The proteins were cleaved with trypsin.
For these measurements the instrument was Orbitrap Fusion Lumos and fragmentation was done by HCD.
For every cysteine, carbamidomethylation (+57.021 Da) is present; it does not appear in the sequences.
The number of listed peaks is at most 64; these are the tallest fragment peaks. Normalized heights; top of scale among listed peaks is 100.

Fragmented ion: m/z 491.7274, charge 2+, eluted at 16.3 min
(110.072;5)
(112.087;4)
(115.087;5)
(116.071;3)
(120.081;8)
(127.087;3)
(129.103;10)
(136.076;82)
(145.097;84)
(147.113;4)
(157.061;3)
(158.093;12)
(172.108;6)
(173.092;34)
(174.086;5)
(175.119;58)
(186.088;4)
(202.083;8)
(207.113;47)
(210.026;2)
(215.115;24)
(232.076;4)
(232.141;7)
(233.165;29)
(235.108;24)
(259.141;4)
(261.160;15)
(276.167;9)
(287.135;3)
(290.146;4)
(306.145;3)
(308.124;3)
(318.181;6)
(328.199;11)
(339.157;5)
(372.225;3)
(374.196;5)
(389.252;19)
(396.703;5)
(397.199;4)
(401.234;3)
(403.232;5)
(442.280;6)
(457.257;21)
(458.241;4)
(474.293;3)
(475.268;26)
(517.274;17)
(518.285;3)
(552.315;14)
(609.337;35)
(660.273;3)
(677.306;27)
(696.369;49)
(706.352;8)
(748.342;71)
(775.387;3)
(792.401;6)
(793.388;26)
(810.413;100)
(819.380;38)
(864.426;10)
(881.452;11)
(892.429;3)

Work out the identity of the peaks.
immonium Y 136.076
y6 748.342
y1 175.119
a2 207.113
y7 819.380
y5 677.306
b2 235.108
y4 517.274
y1-NH3 158.093
y3 403.232
y5²⁺ 339.157
y4²⁺ 259.141
immonium R-NH3 112.087
y2 290.146
b3 306.145
y5-NH3 660.273

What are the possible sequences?
YAACNLDR (99%)
Another precursor seems to contribute: TANSGYLTR (2+, m/z 491.75): b2 173.092, y2 276.167, b3 287.135, y3 389.252, y4 552.315, y5 609.337, y6 696.369, y7 810.413, y8 881.452